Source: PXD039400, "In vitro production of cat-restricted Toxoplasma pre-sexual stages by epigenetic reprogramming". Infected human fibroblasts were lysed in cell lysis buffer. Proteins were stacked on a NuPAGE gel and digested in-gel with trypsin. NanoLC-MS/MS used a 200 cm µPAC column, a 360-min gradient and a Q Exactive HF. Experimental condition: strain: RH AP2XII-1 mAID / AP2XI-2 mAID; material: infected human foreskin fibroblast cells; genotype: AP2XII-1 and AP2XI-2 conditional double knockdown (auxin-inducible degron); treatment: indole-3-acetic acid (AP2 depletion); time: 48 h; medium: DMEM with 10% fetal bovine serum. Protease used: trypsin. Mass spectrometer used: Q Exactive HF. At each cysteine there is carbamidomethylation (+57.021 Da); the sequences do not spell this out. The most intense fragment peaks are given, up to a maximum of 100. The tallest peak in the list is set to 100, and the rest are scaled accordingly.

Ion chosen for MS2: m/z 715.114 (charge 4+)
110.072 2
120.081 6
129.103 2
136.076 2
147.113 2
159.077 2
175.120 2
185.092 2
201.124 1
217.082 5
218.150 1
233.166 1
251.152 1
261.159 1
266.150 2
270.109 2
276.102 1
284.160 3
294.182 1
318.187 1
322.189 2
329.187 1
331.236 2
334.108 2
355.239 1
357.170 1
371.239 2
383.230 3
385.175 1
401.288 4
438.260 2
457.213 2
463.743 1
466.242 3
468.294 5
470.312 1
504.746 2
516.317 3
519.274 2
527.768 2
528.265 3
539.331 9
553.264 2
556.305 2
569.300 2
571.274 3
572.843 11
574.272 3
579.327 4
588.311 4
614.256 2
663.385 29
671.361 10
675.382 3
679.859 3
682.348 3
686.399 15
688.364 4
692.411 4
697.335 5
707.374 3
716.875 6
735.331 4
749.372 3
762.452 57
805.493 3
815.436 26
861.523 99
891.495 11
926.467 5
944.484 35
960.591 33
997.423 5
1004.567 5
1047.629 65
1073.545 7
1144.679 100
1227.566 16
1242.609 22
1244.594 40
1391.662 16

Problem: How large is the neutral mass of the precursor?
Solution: The calculation (m/z − 1.00728) × 4 returns 2856.427 Da.

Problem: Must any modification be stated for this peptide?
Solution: Yes, the peptide has oxidation on M3.

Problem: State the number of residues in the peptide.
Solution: It has 25 residues.

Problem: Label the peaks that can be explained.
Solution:
110.072 immonium H
120.081 immonium F
129.103 y1-H2O
147.113 y1
159.077 a2
201.124 y2-NH3
218.150 y2
270.109 b3-CH4SO
322.189 internal AHL
331.236 y3
334.108 b3
463.743 y8-H2O++
466.242 internal LHTN
468.294 y4
504.746 b9-NH3++
528.265 y9-H2O++
539.331 y5
686.399 y6
815.436 y7
926.467 y8-H2O
944.484 y8
1227.566 y11-NH3
1244.594 y11
1391.662 y12

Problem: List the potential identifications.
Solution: DAM(+15.99)QSLLLHTNILFGNEEEFAHLAK
How sure: 99%

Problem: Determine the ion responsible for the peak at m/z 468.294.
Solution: The peak at m/z 468.294 is the ion y4, which here means the last 4 residues (HLAK), charge 1+.

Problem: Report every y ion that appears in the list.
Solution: y1, y2, y3, y4, y5, y6, y7, y8, y11 and y12.

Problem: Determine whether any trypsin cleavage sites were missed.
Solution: None were missed.